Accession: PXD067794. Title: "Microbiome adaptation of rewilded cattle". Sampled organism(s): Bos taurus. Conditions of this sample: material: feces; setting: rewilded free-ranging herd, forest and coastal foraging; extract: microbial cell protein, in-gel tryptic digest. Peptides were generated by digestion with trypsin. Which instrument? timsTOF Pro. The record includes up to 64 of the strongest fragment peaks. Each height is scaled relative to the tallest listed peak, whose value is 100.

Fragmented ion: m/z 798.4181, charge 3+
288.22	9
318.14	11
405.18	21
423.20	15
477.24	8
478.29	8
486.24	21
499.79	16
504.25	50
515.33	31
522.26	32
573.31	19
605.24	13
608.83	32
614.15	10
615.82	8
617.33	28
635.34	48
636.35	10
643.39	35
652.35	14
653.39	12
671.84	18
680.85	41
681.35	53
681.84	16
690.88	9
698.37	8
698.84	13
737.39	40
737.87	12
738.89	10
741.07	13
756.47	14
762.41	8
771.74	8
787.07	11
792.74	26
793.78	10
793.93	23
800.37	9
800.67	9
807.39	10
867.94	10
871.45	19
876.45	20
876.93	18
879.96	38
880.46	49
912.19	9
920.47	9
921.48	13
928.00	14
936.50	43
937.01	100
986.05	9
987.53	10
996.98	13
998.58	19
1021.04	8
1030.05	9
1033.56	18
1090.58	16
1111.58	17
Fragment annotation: 405.18 -> b4-H2O+, 499.79 -> y8++, 504.25 -> b5-H2O+, 515.33 -> y4+, 522.26 -> b5+, 573.31 -> y9++, 608.83 -> y10++, 617.33 -> b6-H2O+, 635.34 -> b6+, 643.39 -> y5+, 652.35 -> y11++, 671.84 -> y12-H2O++, 680.85 -> y12++, 681.35 -> y12++ isotope, 737.39 -> y13++, 756.47 -> y6+, 792.74 -> parent-NH3+++, 793.93 -> y14++, 807.39 -> b8+, 871.45 -> y16-NH3++, 879.96 -> y16++, 880.46 -> y16++ isotope, 920.47 -> b9+, 928.00 -> y17-NH3++, 936.50 -> y17++, 986.05 -> y18++, 998.58 -> y8+, 1021.04 -> y19-NH3++, 1033.56 -> b10+, 1090.58 -> b11+
Shortlist:
1. ATYSVLGDILGSAM(+15.99)QNLQNLLR	99%
Chemical formula: C103H173N29O34S; Backbone bonds with an ion: 13 of 21; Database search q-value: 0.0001; Protein match: Pregnancy zone protein (LOC506828, F1MJK3); Protein positions: 961-982; Measured neutral mass: 2392.232 Da